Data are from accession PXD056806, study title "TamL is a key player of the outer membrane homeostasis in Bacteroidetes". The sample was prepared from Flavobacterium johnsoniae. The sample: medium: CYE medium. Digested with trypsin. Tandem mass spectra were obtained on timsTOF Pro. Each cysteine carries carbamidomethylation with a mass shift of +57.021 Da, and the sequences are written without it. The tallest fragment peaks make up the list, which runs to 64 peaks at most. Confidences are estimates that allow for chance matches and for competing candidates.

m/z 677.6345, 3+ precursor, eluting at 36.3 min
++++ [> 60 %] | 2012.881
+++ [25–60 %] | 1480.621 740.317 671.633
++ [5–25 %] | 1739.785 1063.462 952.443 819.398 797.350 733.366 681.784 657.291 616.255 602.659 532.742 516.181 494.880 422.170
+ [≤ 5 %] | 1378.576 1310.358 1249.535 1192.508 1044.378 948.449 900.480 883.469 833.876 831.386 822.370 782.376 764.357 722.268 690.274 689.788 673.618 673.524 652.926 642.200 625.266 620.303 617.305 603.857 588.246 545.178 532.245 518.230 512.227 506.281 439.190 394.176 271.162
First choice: QYFLTEGEDENDDTAKR (confidence 99%)
PTMs: none; Elemental formula: C85H127N23O35; Mass error: -2.4 ppm; Bonds covered: 9 of 16; Observed mass: 2029.882 Da; Order not fixed by the main ion series: Q1-Y2, N11-R17
Explained peaks:
819.398  y7
948.449  y8
1063.462  y9
532.245  y9²⁺
1192.508  y10
1249.535  y11
625.266  y11²⁺
1378.576  y12
689.788  y12²⁺
740.317  y13²⁺
1739.785  y15
439.190  b3
782.376  b6
588.246  y10-NH3²⁺
616.255  y11-H2O²⁺
422.170  b3-NH3
764.357  b6-H2O
822.370  b7-NH3
671.633  precursor-H2O³⁺